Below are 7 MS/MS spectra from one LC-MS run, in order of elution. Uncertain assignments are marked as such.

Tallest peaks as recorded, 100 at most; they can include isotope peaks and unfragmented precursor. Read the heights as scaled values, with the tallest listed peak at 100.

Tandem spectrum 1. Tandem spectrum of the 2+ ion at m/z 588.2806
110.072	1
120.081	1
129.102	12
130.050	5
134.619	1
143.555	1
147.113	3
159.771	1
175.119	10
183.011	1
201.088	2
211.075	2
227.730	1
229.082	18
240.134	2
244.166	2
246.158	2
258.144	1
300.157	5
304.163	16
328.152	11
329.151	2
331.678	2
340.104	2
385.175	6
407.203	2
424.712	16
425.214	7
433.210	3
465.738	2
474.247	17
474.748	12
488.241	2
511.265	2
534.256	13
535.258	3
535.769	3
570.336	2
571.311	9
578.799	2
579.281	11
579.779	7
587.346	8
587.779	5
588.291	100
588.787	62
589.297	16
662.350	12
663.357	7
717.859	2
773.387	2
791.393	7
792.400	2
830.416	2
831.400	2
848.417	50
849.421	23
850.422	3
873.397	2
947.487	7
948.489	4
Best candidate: [Formyl]-AEVGEKTEER (90%)
Elemental formula: C47H78N14O21
Theoretical neutral mass: 1174.5466 Da
Bond coverage: 8 of 9
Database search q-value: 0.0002
From protein: Lamina-associated polypeptide 2, isoforms beta/gamma (TMPO, P42167)
Species: Homo sapiens
Stretches of unproven order: A1-E2
Peak annotations:
ion	m/z
y1	175.119
y2	304.163
y3	433.210
y4	534.256
y5	662.350
y5++	331.678
y6	791.393
y7	848.417
y7++	424.712
y8	947.487
y8++	474.247
b2	229.082
b3	328.152
b4	385.175
y6-H2O	773.387
y7-NH3	831.400
y8-NH3++	465.738
b2-H2O	211.075
a2	201.088
a3	300.157
prec-H2O++	579.281
internal EK-H2O	240.134
internal EK	258.144
internal EKTE	488.241
y7++ isotope	425.214
y8++ isotope	474.748
y4 isotope	535.258
prec-H2O++ isotope	579.779
y5 isotope	663.357
y6 isotope	792.400
y7 isotope	849.421
y7 2nd isotope	850.422
y8 isotope	948.489

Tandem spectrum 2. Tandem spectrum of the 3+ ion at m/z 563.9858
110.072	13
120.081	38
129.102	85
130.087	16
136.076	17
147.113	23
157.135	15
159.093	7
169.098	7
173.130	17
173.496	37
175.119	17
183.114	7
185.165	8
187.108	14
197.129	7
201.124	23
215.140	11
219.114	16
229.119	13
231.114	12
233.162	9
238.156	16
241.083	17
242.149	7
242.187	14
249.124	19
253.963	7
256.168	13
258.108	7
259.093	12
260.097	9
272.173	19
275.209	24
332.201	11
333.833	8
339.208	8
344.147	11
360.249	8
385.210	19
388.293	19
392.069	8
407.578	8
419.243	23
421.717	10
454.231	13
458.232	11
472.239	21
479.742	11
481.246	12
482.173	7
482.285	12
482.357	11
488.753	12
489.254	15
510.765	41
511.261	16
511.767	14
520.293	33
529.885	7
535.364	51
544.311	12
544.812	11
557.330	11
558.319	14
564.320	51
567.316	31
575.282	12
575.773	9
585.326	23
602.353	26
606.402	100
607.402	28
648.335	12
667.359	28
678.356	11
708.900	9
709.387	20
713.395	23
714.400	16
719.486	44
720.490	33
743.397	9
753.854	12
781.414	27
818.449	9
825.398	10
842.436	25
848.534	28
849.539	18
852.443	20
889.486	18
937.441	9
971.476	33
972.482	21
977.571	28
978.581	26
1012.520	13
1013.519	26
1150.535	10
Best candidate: [Formyl]-KVESLQEEIAFLKK (85%)
Elemental formula: C77H128N18O24
Theoretical neutral mass: 1688.9349 Da
Bond coverage: 12 of 13
From protein: Vimentin (VIM, P08670)
Species: Homo sapiens
Stretches of unproven order: K1-V2
Peak annotations:
ion	m/z
y1	147.113
y2	275.209
y3	388.293
y4	535.364
y5	606.402
y6	719.486
y6++	360.249
y7	848.534
y8	977.571
b2	256.168
b3	385.210
b4	472.239
b5	585.326
b6	713.395
b7	842.436
b7++	421.717
b8	971.476
y1-NH3	130.087
y9-H2O++	544.311
y12-H2O++	708.900
y12-NH3++	709.387
b2-H2O	238.156
b4-H2O	454.231
b5-H2O	567.316
b7-NH3	825.398
a1	129.102
a5	557.330
prec-NH3+++	558.319
internal SL-CO	173.130
internal SL-H2O	183.114
internal SL	201.124
internal AF	219.114
internal VE	229.119
internal EE-H2O	241.083
internal LK	242.187
internal QE	258.108
internal EE	259.093
internal IAF	332.201
immonium F	120.081
y9-H2O++ isotope	544.812
y5 isotope	607.402
b6 isotope	714.400
y6 isotope	720.490
y7 isotope	849.539
b8 isotope	972.482
y8 isotope	978.581

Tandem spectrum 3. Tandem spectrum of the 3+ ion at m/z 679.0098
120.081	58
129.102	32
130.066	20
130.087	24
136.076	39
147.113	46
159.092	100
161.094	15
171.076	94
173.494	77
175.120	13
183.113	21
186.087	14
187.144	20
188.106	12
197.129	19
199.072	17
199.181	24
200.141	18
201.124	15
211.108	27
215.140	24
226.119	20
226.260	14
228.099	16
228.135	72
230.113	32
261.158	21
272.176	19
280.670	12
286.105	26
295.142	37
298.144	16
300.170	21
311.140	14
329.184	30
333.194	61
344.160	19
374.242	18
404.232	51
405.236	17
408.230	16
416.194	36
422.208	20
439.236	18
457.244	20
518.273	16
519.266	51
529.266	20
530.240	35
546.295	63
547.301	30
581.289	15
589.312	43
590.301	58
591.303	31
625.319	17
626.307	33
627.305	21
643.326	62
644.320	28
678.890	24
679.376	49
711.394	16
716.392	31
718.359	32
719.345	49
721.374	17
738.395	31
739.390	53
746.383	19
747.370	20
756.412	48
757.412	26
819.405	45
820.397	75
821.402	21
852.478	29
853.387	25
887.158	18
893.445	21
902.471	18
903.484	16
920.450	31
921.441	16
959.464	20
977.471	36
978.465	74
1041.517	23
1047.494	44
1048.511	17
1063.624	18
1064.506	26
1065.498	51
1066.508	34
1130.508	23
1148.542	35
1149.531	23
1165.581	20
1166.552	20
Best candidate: INTQWLLTSGTTEAN[Deamidated]AWK (95%)
Elemental formula: C91H139N23O30
Theoretical neutral mass: 2034.0058 Da
Bond coverage: 16 of 17
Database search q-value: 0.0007
From protein: Streptavidin (P22629)
Species: Streptomyces avidinii
Stretches of unproven order: I1-N2
Peak annotations:
ion	m/z
y1	147.113
y2	333.194
y3	404.232
y4	519.266
y5	590.301
y6	719.345
y7	820.397
y8	921.441
y9	978.465
y10	1065.498
y11	1166.552
b2	228.135
b3	329.184
b4	457.244
b5	643.326
b6	756.412
y1-H2O	129.102
y1-NH3	130.087
y10-H2O	1047.494
y11-H2O	1148.542
y11-NH3	1149.531
b2-NH3	211.108
b4-H2O	439.236
b5-H2O	625.319
b5-NH3	626.307
b6-H2O	738.395
b6-NH3	739.390
b7-NH3	852.478
a2	200.141
internal LT-CO	187.144
internal LT-H2O	197.129
internal LT	215.140
internal NTQ	344.160
internal NTQW	530.240
immonium W	159.092
y3 isotope	405.236
y5 isotope	591.303
b5-NH3 isotope	627.305
b6 isotope	757.412
y7 isotope	821.402
y10 isotope	1066.508

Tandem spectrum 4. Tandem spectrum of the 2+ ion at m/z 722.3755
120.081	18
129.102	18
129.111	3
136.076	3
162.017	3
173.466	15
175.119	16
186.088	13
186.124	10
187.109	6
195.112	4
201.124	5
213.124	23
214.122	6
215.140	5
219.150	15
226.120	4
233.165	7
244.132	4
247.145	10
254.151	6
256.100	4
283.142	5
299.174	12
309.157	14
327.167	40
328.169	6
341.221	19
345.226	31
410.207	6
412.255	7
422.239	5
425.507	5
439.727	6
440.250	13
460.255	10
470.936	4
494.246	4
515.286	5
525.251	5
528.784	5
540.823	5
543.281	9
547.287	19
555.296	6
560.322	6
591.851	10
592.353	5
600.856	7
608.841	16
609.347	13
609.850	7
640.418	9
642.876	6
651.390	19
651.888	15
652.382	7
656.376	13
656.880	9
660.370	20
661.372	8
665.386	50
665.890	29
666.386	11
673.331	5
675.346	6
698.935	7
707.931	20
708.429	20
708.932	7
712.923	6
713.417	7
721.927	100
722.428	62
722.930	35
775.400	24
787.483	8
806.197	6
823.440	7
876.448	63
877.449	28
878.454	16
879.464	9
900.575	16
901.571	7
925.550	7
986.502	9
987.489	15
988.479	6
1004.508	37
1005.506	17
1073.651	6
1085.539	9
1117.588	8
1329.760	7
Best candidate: [Formyl]-IANLQTDLSDGLR (75%)
Peak annotations:
ion	m/z
y1	175.119
y3	345.226
y4	460.255
y5	547.287
y6	660.370
y7	775.400
y8	876.448
y9	1004.508
y10	1117.588
b2	213.124
b3	327.167
b4	440.250
y9-H2O	986.502
y9-NH3	987.489
y9-NH3++	494.246
b2-H2O	195.112
b3-H2O	309.157
b4-H2O	422.239
a3	299.174
a4	412.255
internal AN	186.088
internal LS	201.124
b3 isotope	328.169
y6 isotope	661.372
y8 isotope	877.449
y8 2nd isotope	878.454
y8 3rd isotope	879.464
y9 isotope	1005.506

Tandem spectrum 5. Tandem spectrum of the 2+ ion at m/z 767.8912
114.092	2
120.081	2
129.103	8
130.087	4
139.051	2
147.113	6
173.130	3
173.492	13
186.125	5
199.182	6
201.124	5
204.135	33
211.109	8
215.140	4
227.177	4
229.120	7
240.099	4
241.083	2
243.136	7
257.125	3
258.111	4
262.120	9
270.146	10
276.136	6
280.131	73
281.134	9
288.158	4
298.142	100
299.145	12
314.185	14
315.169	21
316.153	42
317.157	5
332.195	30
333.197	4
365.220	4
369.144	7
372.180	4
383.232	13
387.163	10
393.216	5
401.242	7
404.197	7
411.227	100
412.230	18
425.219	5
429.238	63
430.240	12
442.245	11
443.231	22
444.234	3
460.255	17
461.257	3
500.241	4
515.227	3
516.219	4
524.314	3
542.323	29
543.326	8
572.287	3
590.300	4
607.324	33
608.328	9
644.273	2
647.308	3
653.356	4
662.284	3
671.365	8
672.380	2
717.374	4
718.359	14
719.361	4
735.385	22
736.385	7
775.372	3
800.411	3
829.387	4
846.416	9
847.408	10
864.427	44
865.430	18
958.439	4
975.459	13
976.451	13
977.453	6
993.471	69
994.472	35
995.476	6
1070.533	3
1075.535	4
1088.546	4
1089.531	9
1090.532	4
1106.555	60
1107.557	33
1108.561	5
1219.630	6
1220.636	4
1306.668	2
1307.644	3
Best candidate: [Formyl]-ISSLLEEQFQQGK (85%)
Elemental formula: C67H107N17O24
Theoretical neutral mass: 1533.7675 Da
Bond coverage: 11 of 12
From protein: Small ribosomal subunit protein eS8 (RPS8, P62241)
Species: Homo sapiens
Stretches of unproven order: I1-S2
Peak annotations:
ion	m/z
y1	147.113
y2	204.135
y3	332.195
y4	460.255
y5	607.324
y6	735.385
y7	864.427
y8	993.471
y9	1106.555
y10	1219.630
y11	1306.668
b2	229.120
b3	316.153
b4	429.238
b5	542.323
b6	671.365
b7	800.411
b9	1075.535
y1-H2O	129.103
y1-NH3	130.087
y2-H2O	186.125
y3-H2O	314.185
y3-NH3	315.169
y4-H2O	442.245
y4-NH3	443.231
y5-NH3	590.300
y6-NH3	718.359
y7-H2O	846.416
y7-NH3	847.408
y8-H2O	975.459
y8-NH3	976.451
y9-H2O	1088.546
y9-NH3	1089.531
b2-H2O	211.109
b3-H2O	298.142
b4-H2O	411.227
b5-H2O	524.314
b6-H2O	653.356
a1	114.092
a2	201.124
a3	288.158
a4	401.242
internal LL-CO	199.182
internal LE-CO	215.140
internal LL	227.177
internal EQ-H2O	240.099
internal LE	243.136
internal QQ	257.125
internal EQ	258.111
internal QF	276.136
internal LEE	372.180
internal QFQ	404.197
internal LEEQ	500.241
immonium F	120.081
b3-H2O isotope	299.145
b3 isotope	317.157
y3 isotope	333.197
b4-H2O isotope	412.230
b4 isotope	430.240
y4-NH3 isotope	444.234
y4 isotope	461.257
b5 isotope	543.326
y5 isotope	608.328
y6-NH3 isotope	719.361
y6 isotope	736.385
y7 isotope	865.430
y8-NH3 isotope	977.453
y8 isotope	994.472
y8 2nd isotope	995.476
y9-NH3 isotope	1090.532
y9 isotope	1107.557
y9 2nd isotope	1108.561
y10 isotope	1220.636

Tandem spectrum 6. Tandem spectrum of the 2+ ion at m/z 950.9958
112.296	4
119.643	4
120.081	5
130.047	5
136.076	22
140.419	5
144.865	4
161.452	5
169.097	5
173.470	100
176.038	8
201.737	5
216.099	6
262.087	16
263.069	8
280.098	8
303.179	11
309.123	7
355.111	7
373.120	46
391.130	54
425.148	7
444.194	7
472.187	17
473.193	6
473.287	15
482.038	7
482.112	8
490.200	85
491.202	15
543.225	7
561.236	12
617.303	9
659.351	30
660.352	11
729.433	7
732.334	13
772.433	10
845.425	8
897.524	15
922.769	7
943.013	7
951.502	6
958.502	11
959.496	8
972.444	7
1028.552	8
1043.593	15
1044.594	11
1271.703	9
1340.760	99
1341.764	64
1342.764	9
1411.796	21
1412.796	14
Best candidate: [Formyl]-M[Oxidation]SQVAPSLSALIGEAVGAR (85%)
Elemental formula: C80H137N23O28S
Theoretical neutral mass: 1899.9724 Da
Bond coverage: 10 of 18
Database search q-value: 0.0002
From protein: Nucleolar protein 56 (NOP56, O00567)
Species: Homo sapiens
Stretches of unproven order: P6-L8, S9-L11, G13-E14, A15-V16, G17-R19
Peak annotations:
ion	m/z
y3	303.179
y5	473.287
y7	659.351
y8	772.433
y11	1043.593
y14	1340.760
y15	1411.796
b1	176.038
b2	263.069
b3	391.130
b4	490.200
b5	561.236
b3-H2O	373.120
b4-H2O	472.187
b5-H2O	543.225
internal AP	169.097
internal SQ	216.099
b4-H2O isotope	473.193
b4 isotope	491.202
y7 isotope	660.352
y11 isotope	1044.594
y14 isotope	1341.764
y14 2nd isotope	1342.764
y15 isotope	1412.796

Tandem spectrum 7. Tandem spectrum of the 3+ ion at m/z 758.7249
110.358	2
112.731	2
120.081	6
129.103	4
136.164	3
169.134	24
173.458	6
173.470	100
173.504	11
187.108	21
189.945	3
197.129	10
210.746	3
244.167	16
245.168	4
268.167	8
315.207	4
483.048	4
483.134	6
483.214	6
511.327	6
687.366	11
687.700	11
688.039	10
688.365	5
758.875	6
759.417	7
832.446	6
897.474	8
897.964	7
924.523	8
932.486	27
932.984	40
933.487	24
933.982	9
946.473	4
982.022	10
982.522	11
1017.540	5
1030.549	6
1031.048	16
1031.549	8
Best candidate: DVPVAEEVSALFAGELNPVAPK with a sodium ion in place of a proton (+21.982 Da) (unlocalised) (40%)
Peak annotations:
ion	m/z
y2	244.167
y3	315.207
y5	511.327
y9	924.523
y16++	832.446
y18++	932.486
y19++	982.022
y20++	1030.549
y20+++	687.366
y1-H2O	129.103
a2	187.108
internal PVA	268.167
immonium F	120.081
y2 isotope	245.168
y20+++ isotope	687.700
y20+++ 2nd isotope	688.039
y18++ isotope	932.984
y18++ 2nd isotope	933.487
y18++ 3rd isotope	933.982
y19++ isotope	982.522

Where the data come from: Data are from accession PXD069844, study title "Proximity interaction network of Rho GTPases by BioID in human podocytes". The sample originates from Homo sapiens. BioID proximity labelling in immortalized human podocytes with BirA-tagged RhoA, Rac1 and Cdc42 baits. Baits cover wild-type, nucleotide-free and constitutively active forms to map interactors of each nucleotide state. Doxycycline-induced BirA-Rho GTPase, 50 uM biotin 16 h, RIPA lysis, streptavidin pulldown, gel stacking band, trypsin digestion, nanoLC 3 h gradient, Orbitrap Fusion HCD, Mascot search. The sample: material: immortalized podocytes, streptavidin pulldown; treatment: BioID bait Cdc42; genotype: wild type. Protease used: trypsin. What were the spectra measured on? Orbitrap Fusion.